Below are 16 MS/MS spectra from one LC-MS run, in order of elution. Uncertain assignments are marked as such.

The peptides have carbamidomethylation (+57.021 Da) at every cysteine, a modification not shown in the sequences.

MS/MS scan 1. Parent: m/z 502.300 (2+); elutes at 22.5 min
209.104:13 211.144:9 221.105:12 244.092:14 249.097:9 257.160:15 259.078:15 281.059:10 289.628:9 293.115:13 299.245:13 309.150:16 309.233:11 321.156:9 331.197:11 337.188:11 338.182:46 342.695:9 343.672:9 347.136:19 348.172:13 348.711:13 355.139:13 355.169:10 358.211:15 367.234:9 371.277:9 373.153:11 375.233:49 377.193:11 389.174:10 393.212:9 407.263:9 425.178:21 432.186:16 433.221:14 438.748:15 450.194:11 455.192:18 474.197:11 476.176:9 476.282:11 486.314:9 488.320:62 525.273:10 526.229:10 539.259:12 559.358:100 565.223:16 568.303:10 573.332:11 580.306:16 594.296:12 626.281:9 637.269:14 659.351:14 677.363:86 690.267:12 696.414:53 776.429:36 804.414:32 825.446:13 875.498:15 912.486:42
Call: KVVPIEYR
Confidence: 98%
Matched intensity: 22%
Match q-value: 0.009
Precursor neutral mass: 1002.585 Da
Annotation:
| m/z | ion |
|---|---|
| 211.144 | b2-NH3 |
| 299.245 | a3 |
| 321.156 | y2-NH3 |
| 338.182 | y2 |
| 407.263 | b4-NH3 |
| 450.194 | y3-NH3 |
| 580.306 | y4 |
| 659.351 | y5-H2O |
| 677.363 | y5 |
| 776.429 | y6 |
| 875.498 | y7 |

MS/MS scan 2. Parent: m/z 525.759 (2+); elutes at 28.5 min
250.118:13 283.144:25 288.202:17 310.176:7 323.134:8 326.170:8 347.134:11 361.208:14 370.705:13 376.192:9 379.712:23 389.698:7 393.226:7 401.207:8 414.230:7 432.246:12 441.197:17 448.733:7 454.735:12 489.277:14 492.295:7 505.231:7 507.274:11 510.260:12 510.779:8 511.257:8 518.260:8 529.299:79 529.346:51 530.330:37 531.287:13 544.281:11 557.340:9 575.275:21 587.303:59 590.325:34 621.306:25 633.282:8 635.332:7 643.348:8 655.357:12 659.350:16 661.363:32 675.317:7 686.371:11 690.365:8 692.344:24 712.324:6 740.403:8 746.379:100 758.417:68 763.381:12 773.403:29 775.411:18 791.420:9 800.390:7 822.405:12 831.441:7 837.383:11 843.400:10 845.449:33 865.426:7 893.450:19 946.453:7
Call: NYSVPEVDK
Confidence: 90%
Matched intensity: 12%
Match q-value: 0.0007
Precursor neutral mass: 1049.503 Da
Annotation:
| m/z | ion |
|---|---|
| 250.118 | a2 |
| 347.134 | b3-H2O |
| 361.208 | y3 |
| 587.303 | y5 |
| 686.371 | y6 |
| 773.403 | y7 |

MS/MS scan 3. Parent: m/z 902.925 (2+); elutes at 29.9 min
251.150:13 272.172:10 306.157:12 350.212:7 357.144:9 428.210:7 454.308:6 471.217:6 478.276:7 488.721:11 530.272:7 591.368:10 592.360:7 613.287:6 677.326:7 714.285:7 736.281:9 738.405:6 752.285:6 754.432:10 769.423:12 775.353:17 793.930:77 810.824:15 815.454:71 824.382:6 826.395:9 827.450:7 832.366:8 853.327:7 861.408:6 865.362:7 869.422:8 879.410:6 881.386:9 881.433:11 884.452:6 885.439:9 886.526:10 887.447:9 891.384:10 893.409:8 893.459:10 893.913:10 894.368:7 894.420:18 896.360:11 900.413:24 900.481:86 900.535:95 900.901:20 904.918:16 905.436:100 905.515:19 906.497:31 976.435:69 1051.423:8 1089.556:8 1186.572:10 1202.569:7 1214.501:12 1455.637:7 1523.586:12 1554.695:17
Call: HIVQLYSYHGGEDMR
Confidence: 90%
Matched intensity: 11%
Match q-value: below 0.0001
Precursor neutral mass: 1803.835 Da
Annotation:
| m/z | ion |
|---|---|
| 251.150 | b2 |
| 306.157 | y2 |
| 478.276 | b4 |
| 591.368 | b5 |
| 754.432 | b6 |
| 893.913 | prec-H2O 2+ |
| 894.420 | prec-NH3 2+ |
| 1051.423 | y9 |
| 1214.501 | y10 |
| 1455.637 | y12 |
| 1554.695 | y13 |

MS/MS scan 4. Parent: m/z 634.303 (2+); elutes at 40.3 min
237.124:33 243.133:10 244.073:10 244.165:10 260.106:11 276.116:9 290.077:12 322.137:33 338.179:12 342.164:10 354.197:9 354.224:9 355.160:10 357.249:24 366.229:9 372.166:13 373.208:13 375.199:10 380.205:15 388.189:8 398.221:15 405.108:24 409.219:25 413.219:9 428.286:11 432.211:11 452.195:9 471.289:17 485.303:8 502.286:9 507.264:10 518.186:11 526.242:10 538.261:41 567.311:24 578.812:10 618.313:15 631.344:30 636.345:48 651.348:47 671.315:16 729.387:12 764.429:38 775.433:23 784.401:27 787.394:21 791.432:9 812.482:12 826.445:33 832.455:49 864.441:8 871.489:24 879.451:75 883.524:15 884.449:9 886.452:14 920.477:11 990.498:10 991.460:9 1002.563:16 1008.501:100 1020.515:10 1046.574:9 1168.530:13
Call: VCEDIIEAYR
Confidence: 99%
Matched intensity: 32%
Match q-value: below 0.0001
Precursor neutral mass: 1266.591 Da
Annotation:
| m/z | ion |
|---|---|
| 260.106 | b2 |
| 338.179 | y2 |
| 405.108 | int. CED |
| 409.219 | y3 |
| 538.261 | y4 |
| 651.348 | y5 |
| 764.429 | y6 |
| 879.451 | y7 |
| 1008.501 | y8 |
| 1168.530 | y9 |

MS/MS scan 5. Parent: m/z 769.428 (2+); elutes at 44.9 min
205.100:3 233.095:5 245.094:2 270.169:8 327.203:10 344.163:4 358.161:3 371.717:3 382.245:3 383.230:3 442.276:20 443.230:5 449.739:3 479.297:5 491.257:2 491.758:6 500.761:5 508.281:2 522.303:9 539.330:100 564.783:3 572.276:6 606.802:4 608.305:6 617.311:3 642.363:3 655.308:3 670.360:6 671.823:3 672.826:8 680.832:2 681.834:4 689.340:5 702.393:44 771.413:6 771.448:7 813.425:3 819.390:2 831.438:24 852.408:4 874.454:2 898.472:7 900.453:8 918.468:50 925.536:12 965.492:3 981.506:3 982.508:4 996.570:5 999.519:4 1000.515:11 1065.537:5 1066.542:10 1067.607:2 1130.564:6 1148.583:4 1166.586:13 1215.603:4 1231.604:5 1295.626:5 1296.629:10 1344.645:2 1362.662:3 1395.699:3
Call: EEVLAAPAPIVAETK
Confidence: 70%
Could also be: other, 30%
Precursor neutral mass: 1536.841 Da
Annotation:
| m/z | ion |
|---|---|
| 358.161 | b3 |
| 925.536 | y9 |
| 996.570 | y10 |
| 1067.607 | y11 |

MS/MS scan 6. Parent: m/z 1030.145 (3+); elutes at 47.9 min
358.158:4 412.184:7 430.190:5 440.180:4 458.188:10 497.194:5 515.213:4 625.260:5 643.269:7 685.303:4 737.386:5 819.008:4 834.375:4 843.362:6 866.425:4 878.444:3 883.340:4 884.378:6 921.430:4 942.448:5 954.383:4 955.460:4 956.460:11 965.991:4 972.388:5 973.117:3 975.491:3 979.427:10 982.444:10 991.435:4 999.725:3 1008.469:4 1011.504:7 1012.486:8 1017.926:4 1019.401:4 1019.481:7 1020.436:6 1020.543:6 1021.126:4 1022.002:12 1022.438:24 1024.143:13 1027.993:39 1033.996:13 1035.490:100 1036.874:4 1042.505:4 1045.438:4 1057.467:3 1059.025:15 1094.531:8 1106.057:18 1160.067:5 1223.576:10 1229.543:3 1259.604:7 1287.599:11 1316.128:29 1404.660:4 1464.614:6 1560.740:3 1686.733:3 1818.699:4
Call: EGDGVGGAEEAGQTVDLEEIREENQELSK
Confidence: 60%
Could also be: other, 40%
Precursor neutral mass: 3087.413 Da
Annotation:
| m/z | ion |
|---|---|
| 358.158 | int. DLE |
| 430.190 | a5 |
| 440.180 | b5-H2O |
| 458.188 | b5 |
| 497.194 | b6-H2O |
| 515.213 | b6 |
| 625.260 | b8-H2O |
| 643.269 | b8 |
| 866.425 | y14 2+ |
| 883.340 | b10-H2O |
| 954.383 | b11-H2O |
| 972.388 | b11 |
| 1022.002 | y17-NH3 2+ |
| 1024.143 | prec-H2O 3+ |
| 1059.025 | y18 2+ |
| 1094.531 | y19 2+ |
| 1223.576 | y21 2+ |
| 1287.599 | y23 2+ |
| 1316.128 | y24 2+ |

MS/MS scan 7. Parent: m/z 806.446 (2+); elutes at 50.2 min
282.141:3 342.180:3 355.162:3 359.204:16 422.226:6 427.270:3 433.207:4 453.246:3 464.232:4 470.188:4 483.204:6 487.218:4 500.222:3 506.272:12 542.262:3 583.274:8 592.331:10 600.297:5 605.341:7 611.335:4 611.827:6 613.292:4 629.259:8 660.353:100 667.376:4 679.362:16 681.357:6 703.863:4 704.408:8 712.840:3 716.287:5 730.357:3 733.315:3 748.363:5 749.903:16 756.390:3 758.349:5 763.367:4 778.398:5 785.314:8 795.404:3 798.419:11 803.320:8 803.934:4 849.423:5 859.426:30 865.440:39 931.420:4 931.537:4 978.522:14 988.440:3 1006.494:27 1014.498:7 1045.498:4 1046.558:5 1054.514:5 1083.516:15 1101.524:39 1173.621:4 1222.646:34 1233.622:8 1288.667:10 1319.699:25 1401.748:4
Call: IPINQDNIVVFPSR
Confidence: 90%
Matched intensity: 15%
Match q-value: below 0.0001
Precursor neutral mass: 1610.877 Da
Annotation:
| m/z | ion |
|---|---|
| 342.180 | y3-NH3 |
| 359.204 | y3 |
| 506.272 | y4 |
| 605.341 | y5 |
| 681.357 | b6 |
| 704.408 | y6 |
| 749.903 | y13 2+ |
| 795.404 | b7 |
| 931.537 | y8 |
| 1046.558 | y9 |
| 1288.667 | y11 |
| 1401.748 | y12 |

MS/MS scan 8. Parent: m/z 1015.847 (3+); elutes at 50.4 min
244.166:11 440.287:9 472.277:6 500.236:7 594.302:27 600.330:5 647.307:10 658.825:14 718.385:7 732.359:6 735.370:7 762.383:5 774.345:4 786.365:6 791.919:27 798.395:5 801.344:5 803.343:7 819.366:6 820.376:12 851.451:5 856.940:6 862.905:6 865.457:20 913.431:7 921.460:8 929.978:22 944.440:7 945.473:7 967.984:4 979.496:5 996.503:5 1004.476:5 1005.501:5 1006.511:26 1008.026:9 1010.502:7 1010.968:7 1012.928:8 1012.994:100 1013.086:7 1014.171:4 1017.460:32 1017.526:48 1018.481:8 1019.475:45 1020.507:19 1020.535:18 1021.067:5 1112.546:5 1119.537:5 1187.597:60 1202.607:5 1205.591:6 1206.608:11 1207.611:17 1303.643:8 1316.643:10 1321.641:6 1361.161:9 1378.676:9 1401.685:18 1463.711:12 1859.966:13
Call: VIINPNRPSTQTNFFEPAAM[+15.9949]ESIDIPK
Confidence: 90%
Matched intensity: 40%
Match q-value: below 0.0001
Precursor neutral mass: 3044.519 Da
Annotation:
| m/z | ion |
|---|---|
| 244.166 | y2 |
| 440.287 | b4 |
| 472.277 | y4 |
| 594.302 | y11 2+ |
| 658.825 | y12 2+ |
| 718.385 | b13 2+ |
| 732.359 | y13 2+ |
| 791.919 | b14 2+ |
| 856.940 | b15-NH3 2+ |
| 862.905 | y15 2+ |
| 865.457 | b15 2+ |
| 913.431 | y16 2+ |
| 921.460 | b16-NH3 2+ |
| 929.978 | b16 2+ |
| 1005.501 | b18-NH3 2+ |
| 1019.475 | y18-NH3 2+ |
| 1187.597 | y11 |
| 1303.643 | y23 2+ |
| 1316.643 | y12 |
| 1401.685 | b25 2+ |
| 1463.711 | y13 |

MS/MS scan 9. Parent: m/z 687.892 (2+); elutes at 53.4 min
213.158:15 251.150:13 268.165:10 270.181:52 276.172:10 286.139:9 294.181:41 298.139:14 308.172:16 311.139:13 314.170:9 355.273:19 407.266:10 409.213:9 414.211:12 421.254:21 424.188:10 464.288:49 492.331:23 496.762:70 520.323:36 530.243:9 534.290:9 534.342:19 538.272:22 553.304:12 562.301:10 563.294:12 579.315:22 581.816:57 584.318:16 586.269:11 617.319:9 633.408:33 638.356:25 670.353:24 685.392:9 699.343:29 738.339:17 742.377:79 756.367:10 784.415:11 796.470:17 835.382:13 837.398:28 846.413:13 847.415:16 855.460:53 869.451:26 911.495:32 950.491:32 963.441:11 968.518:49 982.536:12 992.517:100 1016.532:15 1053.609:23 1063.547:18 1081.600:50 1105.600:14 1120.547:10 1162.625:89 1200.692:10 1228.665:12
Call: VIGLHLYDGLFK
Confidence: 99%
Matched intensity: 67%
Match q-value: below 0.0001
Precursor neutral mass: 1373.769 Da
Annotation:
| m/z | ion |
|---|---|
| 213.158 | b2 |
| 251.150 | int. LH |
| 270.181 | b3 |
| 276.172 | y2-H2O |
| 286.139 | int. DGL |
| 294.181 | y2 |
| 308.172 | int. GLH |
| 407.266 | y3 |
| 414.211 | int. HLY |
| 421.254 | int. IGLH |
| 464.288 | y4 |
| 492.331 | a5 |
| 496.762 | y8 2+ |
| 520.323 | b5 |
| 553.304 | y9 2+ |
| 579.315 | y5 |
| 581.816 | y10 2+ |
| 633.408 | b6 |
| 638.356 | y11 2+ |
| 742.377 | y6 |
| 796.470 | b7 |
| 855.460 | y7 |
| 911.495 | b8 |
| 968.518 | b9 |
| 992.517 | y8 |
| 1053.609 | a10 |
| 1081.600 | b10 |
| 1105.600 | y9 |
| 1162.625 | y10 |
| 1228.665 | b11 |

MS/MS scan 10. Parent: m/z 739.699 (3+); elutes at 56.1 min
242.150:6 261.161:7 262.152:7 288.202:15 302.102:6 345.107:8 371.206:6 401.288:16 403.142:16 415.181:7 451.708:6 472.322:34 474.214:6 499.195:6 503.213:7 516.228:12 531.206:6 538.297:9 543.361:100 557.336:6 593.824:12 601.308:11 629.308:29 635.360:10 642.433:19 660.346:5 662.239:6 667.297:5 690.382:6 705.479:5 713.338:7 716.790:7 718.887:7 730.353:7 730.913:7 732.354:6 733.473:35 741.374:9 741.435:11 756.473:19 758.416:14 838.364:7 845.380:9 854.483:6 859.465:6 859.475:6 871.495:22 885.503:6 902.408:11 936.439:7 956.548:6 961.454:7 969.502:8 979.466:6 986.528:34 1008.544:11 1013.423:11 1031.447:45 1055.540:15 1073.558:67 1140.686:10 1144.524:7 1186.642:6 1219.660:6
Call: LQQCVTDGELSDDNVAALLR
Confidence: 99%
Matched intensity: 61%
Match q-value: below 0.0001
Precursor neutral mass: 2216.075 Da
Annotation:
| m/z | ion |
|---|---|
| 242.150 | b2 |
| 288.202 | y2 |
| 345.107 | int. DDN |
| 401.288 | y3 |
| 415.181 | int. DGEL |
| 472.322 | y4 |
| 543.361 | y5 |
| 593.824 | y11 2+ |
| 601.308 | a5 |
| 629.308 | b5 |
| 642.433 | y6 |
| 730.353 | b6 |
| 756.473 | y7 |
| 845.380 | b7 |
| 871.495 | y8 |
| 902.408 | b8 |
| 969.502 | y9-NH3 |
| 979.466 | y18-H2O 2+ |
| 986.528 | y9 |
| 1031.447 | b9 |
| 1055.540 | y10-H2O |
| 1073.558 | y10 |
| 1144.524 | b10 |
| 1186.642 | y11 |

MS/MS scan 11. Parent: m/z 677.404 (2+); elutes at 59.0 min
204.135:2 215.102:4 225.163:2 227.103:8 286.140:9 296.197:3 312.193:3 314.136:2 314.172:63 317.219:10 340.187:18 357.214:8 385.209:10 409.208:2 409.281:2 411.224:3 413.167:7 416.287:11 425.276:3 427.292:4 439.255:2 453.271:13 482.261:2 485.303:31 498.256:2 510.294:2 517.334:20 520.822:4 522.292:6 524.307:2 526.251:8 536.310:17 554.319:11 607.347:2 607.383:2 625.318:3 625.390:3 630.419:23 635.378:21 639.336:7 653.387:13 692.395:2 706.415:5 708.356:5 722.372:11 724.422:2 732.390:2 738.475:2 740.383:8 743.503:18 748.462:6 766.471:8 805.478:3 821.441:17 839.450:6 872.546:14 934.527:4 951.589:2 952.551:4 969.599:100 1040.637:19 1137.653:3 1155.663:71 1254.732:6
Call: VVDAPEILTVLGK
Confidence: 99%
Matched intensity: 74%
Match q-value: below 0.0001
Precursor neutral mass: 1352.793 Da
Annotation:
| m/z | ion |
|---|---|
| 204.135 | y2 |
| 215.102 | int. VD |
| 227.103 | int. PE |
| 286.140 | int. VDA |
| 314.172 | b3 |
| 317.219 | y3 |
| 340.187 | int. PEI |
| 357.214 | a4 |
| 385.209 | b4 |
| 411.224 | int. APEI |
| 413.167 | int. DAPE |
| 416.287 | y4 |
| 427.292 | int. ILTV |
| 453.271 | int. PEIL |
| 482.261 | b5 |
| 485.303 | y9 2+ |
| 517.334 | y5 |
| 520.822 | y10 2+ |
| 554.319 | int. PEILT |
| 630.419 | y6 |
| 653.387 | int. PEILTV |
| 743.503 | y7 |
| 872.546 | y8 |
| 951.589 | y9-H2O |
| 969.599 | y9 |
| 1040.637 | y10 |
| 1137.653 | y11-H2O |
| 1155.663 | y11 |
| 1254.732 | y12 |

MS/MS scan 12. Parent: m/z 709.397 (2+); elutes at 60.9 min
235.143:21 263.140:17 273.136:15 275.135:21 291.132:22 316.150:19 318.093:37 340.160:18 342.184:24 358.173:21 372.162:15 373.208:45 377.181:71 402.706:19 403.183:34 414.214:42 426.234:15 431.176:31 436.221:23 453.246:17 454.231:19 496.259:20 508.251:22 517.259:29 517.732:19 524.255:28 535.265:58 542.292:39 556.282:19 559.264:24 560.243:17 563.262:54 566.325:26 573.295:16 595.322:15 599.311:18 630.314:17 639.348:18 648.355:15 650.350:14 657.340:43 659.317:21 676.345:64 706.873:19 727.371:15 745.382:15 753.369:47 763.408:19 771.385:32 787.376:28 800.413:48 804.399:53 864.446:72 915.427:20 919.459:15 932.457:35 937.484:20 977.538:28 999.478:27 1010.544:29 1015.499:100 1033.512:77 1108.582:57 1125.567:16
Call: VPIMITFNVIDR
Confidence: 90%
Matched intensity: 13%
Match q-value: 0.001
Precursor neutral mass: 1416.779 Da
Annotation:
| m/z | ion |
|---|---|
| 373.208 | y6-H2O 2+ |
| 599.311 | y5-NH3 |
| 763.408 | y6 |
| 864.446 | y7 |
| 977.538 | y8 |
| 1108.582 | y9 |

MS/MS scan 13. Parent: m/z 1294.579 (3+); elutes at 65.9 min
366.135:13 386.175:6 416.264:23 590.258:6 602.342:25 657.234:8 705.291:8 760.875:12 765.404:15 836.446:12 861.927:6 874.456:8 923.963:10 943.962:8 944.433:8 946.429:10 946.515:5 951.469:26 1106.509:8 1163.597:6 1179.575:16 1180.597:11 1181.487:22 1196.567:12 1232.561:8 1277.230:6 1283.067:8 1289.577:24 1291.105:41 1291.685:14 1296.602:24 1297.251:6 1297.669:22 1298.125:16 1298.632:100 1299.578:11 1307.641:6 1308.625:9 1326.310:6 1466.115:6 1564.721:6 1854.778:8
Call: TGGM[+15.9949]QVDAGINDEDAGDANEGTNLNVQDIDAYWLQR
Confidence: 90%
Matched intensity: 34%
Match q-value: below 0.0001
Precursor neutral mass: 3880.715 Da
Annotation:
| m/z | ion |
|---|---|
| 416.264 | y3 |
| 590.258 | b6 |
| 602.342 | y4 |
| 705.291 | b7 |
| 760.875 | y12 2+ |
| 765.404 | y5 |
| 836.446 | y6 |
| 874.456 | y14 2+ |
| 946.429 | b10 |
| 951.469 | y7 |
| 1179.575 | y9 |
| 1196.567 | y21 2+ |
| 1289.577 | y23 2+ |
| 1307.641 | y10 |

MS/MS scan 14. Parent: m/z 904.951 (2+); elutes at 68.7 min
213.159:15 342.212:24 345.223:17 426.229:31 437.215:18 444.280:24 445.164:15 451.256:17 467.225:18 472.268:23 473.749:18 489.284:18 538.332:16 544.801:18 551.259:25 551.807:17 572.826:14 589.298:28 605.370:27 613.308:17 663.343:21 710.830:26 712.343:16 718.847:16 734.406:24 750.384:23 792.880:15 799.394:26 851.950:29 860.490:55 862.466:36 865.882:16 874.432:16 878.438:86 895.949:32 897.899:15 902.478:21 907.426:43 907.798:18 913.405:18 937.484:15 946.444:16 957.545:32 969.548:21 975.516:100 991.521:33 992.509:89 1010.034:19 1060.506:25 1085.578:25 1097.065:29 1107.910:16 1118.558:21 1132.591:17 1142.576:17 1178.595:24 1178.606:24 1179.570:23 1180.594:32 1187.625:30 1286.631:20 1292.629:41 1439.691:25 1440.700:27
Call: AAGGLFNWEEEIFVAR
Confidence: 99%
Matched intensity: 22%
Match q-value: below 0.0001
Precursor neutral mass: 1807.887 Da
Annotation:
| m/z | ion |
|---|---|
| 345.223 | y3 |
| 605.370 | y5 |
| 613.308 | b7-H2O |
| 734.406 | y6 |
| 799.394 | b8-H2O |
| 895.949 | prec-H2O 2+ |
| 946.444 | b9 |
| 992.509 | y8 |
| 1178.595 | y9 |
| 1292.629 | y10 |
| 1439.691 | y11 |
| 1440.700 | y11 M+1 |

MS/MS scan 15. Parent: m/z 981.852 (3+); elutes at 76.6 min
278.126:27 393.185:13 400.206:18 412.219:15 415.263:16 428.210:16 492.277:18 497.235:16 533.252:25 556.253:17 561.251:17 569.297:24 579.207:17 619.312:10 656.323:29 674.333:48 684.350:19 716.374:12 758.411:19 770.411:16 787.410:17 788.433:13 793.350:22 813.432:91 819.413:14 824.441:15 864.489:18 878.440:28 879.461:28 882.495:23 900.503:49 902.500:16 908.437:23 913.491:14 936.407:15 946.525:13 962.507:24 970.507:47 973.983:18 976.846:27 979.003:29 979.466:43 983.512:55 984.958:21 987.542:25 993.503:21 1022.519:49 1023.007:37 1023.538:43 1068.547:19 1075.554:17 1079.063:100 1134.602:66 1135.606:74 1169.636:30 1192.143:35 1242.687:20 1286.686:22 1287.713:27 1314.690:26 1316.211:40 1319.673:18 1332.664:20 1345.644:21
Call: DSIGSTLLLSSLMPSHAVIIADETFTPK
Confidence: 90%
Matched intensity: 50%
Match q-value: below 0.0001
Precursor neutral mass: 2942.534 Da
Annotation:
| m/z | ion |
|---|---|
| 393.185 | int. PSHA |
| 492.277 | y4 |
| 533.252 | a6 |
| 561.251 | b6 |
| 656.323 | b7-H2O |
| 674.333 | b7 |
| 787.410 | b8 |
| 813.432 | y15 2+ |
| 882.495 | b9-H2O |
| 900.503 | b9 |
| 908.437 | y8 |
| 970.507 | y18-NH3 2+ |
| 979.003 | y18 2+ |
| 987.542 | b10 |
| 1022.519 | y19 2+ |
| 1079.063 | y20 2+ |
| 1134.602 | y10 |
| 1135.606 | y21 2+ |
| 1169.636 | b12-H2O |
| 1192.143 | y22 2+ |
| 1242.687 | y23 2+ |
| 1286.686 | y12-H2O |
| 1314.690 | y25 2+ |

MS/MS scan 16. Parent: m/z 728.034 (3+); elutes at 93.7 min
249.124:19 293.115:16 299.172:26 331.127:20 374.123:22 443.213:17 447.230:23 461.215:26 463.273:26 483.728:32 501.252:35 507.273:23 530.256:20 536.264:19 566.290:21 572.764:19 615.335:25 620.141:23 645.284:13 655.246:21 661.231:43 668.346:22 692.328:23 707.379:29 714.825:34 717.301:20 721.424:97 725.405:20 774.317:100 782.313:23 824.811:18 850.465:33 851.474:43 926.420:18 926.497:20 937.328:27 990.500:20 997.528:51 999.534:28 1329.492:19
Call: DEESEALLGQLFEGFLLSGK
Confidence: 90%
Matched intensity: 34%
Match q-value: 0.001
Precursor neutral mass: 2181.080 Da
Annotation:
| m/z | ion |
|---|---|
| 299.172 | int. LGQ |
| 374.123 | b3 |
| 661.231 | b6 |
| 721.424 | y7 |
| 774.317 | b7 |
| 850.465 | y8 |
| 926.420 | b9-H2O |
| 997.528 | y9 |

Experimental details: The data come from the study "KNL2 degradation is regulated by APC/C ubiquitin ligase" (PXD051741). The sample was obtained from Arabidopsis thaliana. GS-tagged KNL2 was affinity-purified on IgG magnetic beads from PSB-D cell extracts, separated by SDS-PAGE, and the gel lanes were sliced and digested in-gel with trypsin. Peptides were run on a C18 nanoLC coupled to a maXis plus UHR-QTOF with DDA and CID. Conditions of this sample: extract: IgG bead affinity purification, in-gel tryptic digest. The peptides come from proteins digested with trypsin. The instrument used was maXis.